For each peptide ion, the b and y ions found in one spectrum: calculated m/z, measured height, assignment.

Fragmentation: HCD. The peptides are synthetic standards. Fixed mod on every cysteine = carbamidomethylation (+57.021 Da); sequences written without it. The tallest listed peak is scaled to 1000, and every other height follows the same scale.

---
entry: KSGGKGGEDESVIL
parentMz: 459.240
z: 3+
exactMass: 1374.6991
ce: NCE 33
m_z: [132.102, 216.134, 245.186, 273.156, 330.177, 351.182, 408.696, 458.272, 473.217, 515.294, 516.733, 566.267, 572.315, 622.810, 701.358, 816.385, 918.441, 945.427, 1032.459, 1103.558, 1131.528]
int: [1000, 47, 240, 16, 33, 27, 161, 50, 115, 24, 415, 128, 17, 6, 49, 60, 4, 51, 114, 19, 83]
ion: ["y1", "b2", "y2", "b3", "b4", "b8^2", "b9^2", "b5", "b10^2", "b6", "b11^2", "b12^2", "b7", "b13^2", "b8", "b9", "y9", "b10", "b11", "y11", "b12"]

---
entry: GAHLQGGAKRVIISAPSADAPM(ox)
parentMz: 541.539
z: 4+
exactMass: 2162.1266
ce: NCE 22
m_z: [129.066, 166.053, 263.106, 266.125, 334.143, 379.209, 434.598, 449.170, 463.609, 487.288, 507.267, 519.639, 548.650, 572.329, 594.852, 607.239, 610.671, 634.350, 651.394, 666.701, 672.353, 694.910, 704.292, 730.428, 822.471, 857.989, 915.503, 951.021]
int: [1, 132, 1000, 8, 50, 7, 7, 3, 3, 53, 5, 29, 49, 24, 13, 5, 695, 303, 26, 12, 21, 20, 22, 196, 21, 14, 183, 13]
ion: ["b2", "y1", "y2", "b3", "y3", "b4", "b13^3", "y4", "b14^3", "b15^3", "b5", "b16^3", "b17^3", "b18^3", "b12^2", "y6", "b19^3", "b20^3", "b13^2", "b21^3", "y13^2", "b14^2", "y7", "b15^2", "b17^2", "b18^2", "b19^2", "b20^2"]

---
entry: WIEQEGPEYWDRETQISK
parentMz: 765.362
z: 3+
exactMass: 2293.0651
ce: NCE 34
m_z: [147.113, 234.145, 300.171, 347.229, 429.213, 475.287, 576.335, 663.328, 776.376, 804.886, 861.479, 869.408, 933.437, 976.506, 997.958, 1054.500, 1162.585, 1325.648, 1608.765]
int: [937, 1000, 380, 441, 151, 116, 123, 184, 171, 833, 168, 488, 133, 184, 535, 148, 284, 172, 153]
ion: ["y1", "y2", "b2", "y3", "b3", "y4", "y5", "y10^2", "y12^2", "y13^2", "y7", "y14^2", "y15^2", "y8", "y16^2", "y17^2", "y9", "y10", "y13"]

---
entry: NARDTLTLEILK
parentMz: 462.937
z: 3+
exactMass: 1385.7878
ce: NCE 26
m_z: [147.113, 186.087, 187.144, 229.111, 260.197, 279.635, 308.207, 336.177, 342.188, 358.731, 373.281, 386.701, 443.243, 457.215, 502.324, 507.764, 558.263, 601.361, 615.408, 636.880, 671.347, 716.455, 772.395, 829.539, 885.479, 1014.521]
int: [122, 18, 133, 5, 160, 91, 66, 15, 8, 81, 165, 84, 16, 35, 474, 7, 728, 75, 532, 97, 393, 1000, 142, 34, 19, 25]
ion: ["y1", "b2", "y3^2", "b4^2", "y2", "b5^2", "y5^2", "b6^2", "b3", "y6^2", "y3", "b7^2", "b8^2", "b4", "y4", "b9^2", "b5", "y10^2", "y5", "y11^2", "b6", "y6", "b7", "y7", "b8", "b9"]

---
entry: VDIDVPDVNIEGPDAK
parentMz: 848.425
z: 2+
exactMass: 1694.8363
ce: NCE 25
m_z: [147.113, 215.103, 218.150, 328.187, 443.214, 487.251, 542.282, 577.788, 616.294, 627.322, 639.335, 684.836, 729.378, 741.378, 754.362, 798.891, 843.421, 853.430, 942.489, 967.473, 1057.516, 1080.557, 1154.569, 1209.600, 1253.637, 1368.664, 1481.748, 1596.775]
int: [5, 68, 8, 67, 376, 54, 284, 86, 32, 38, 7, 5, 13, 22, 6, 1, 47, 11, 22, 4, 22, 8, 1000, 5, 36, 47, 2, 1]
ion: ["y1", "b2", "y2", "b3", "b4", "y5", "b5", "y11^2", "y6", "y12^2", "b6", "y13^2", "y7", "y14^2", "b7", "y15^2", "y8", "b8", "y9", "b9", "y10", "b10", "y11", "b11", "y12", "y13", "y14", "y15"]

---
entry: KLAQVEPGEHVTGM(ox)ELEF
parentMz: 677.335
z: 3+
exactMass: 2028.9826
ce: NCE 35
m_z: [166.086, 242.186, 295.129, 313.223, 441.282, 540.350, 545.288, 594.822, 645.346, 669.393, 673.857, 747.375, 811.896, 868.438, 932.959, 952.510, 1089.569, 1188.637]
int: [1000, 87, 59, 47, 37, 109, 238, 242, 109, 190, 277, 333, 475, 59, 31, 73, 36, 84]
ion: ["y1", "b2", "y2", "b3", "b4", "b5", "b10^2", "b11^2", "b12^2", "b6", "b13^2", "b14^2", "b15^2", "b16^2", "b17^2", "b9", "b10", "b11"]

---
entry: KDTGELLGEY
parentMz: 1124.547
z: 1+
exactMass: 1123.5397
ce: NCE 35
m_z: [182.081, 244.129, 311.124, 345.177, 368.145, 402.198, 481.229, 531.241, 594.313, 644.325, 723.356, 757.409, 814.430, 881.425, 943.473]
int: [64, 574, 33, 183, 53, 106, 57, 766, 25, 1000, 10, 694, 169, 15, 298]
ion: ["y1", "b2", "y2", "b3", "y3", "b4", "y4", "b5", "y5", "b6", "y6", "b7", "b8", "y8", "b9"]

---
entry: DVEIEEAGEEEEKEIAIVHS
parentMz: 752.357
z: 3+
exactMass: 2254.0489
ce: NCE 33
m_z: [106.050, 215.103, 228.134, 243.109, 342.177, 344.145, 455.261, 457.229, 526.298, 586.272, 639.382, 642.328, 706.849, 735.360, 768.425, 770.878, 835.399, 896.520, 899.921, 900.905, 956.463, 957.447, 1020.984, 1025.563, 1154.605, 1283.648]
int: [57, 1000, 22, 1000, 295, 887, 88, 100, 149, 38, 66, 63, 28, 203, 94, 206, 177, 43, 255, 76, 115, 61, 85, 52, 41, 39]
ion: ["y1", "b2", "y4^2", "y2", "y3", "b3", "y4", "b4", "y5", "b5", "y6", "y11^2", "y12^2", "y13^2", "y7", "y14^2", "y15^2", "y8", "y16^2", "b16^2", "y17^2", "b17^2", "y18^2", "y9", "y10", "y11"]

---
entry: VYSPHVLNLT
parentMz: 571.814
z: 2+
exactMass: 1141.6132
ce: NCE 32
m_z: [120.066, 233.150, 263.139, 350.171, 398.721, 455.743, 584.283, 683.351, 696.404, 793.457, 796.435, 880.489, 910.478, 1023.562, 1043.552]
int: [680, 211, 551, 98, 35, 56, 454, 377, 322, 244, 286, 339, 1000, 184, 127]
ion: ["y1", "y2", "b2", "b3", "b7^2", "b8^2", "b5", "b6", "y6", "y7", "b7", "y8", "b8", "b9", "y9"]

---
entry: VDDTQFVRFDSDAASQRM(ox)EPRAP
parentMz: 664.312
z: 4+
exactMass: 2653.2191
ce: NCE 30
m_z: [116.071, 187.108, 215.103, 330.130, 431.177, 440.262, 615.306, 617.292, 650.315, 655.804, 699.337, 716.336, 716.340, 742.024, 775.706, 814.049, 847.059, 847.384, 852.391]
int: [412, 236, 278, 97, 47, 176, 191, 125, 108, 68, 255, 101, 101, 248, 293, 834, 188, 159, 1000]
ion: ["y1", "y2", "b2", "b3", "b4", "y4", "y11^2", "y16^3", "y17^3", "b11^2", "y18^3", "y13^2", "y6", "y19^3", "y20^3", "y21^3", "b22^3", "y15^2", "y22^3"]

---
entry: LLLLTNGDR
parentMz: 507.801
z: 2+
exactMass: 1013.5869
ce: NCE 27
m_z: [175.119, 227.175, 281.633, 290.146, 338.175, 340.259, 347.167, 394.717, 451.259, 453.344, 461.210, 554.391, 562.258, 668.434, 675.342, 788.426, 901.510]
int: [42, 756, 4, 5, 16, 250, 36, 68, 29, 23, 118, 6, 612, 2, 621, 1000, 89]
ion: ["y1", "b2", "y5^2", "y2", "y6^2", "b3", "y3", "y7^2", "y8^2", "b4", "y4", "b5", "y5", "b6", "y6", "y7", "y8"]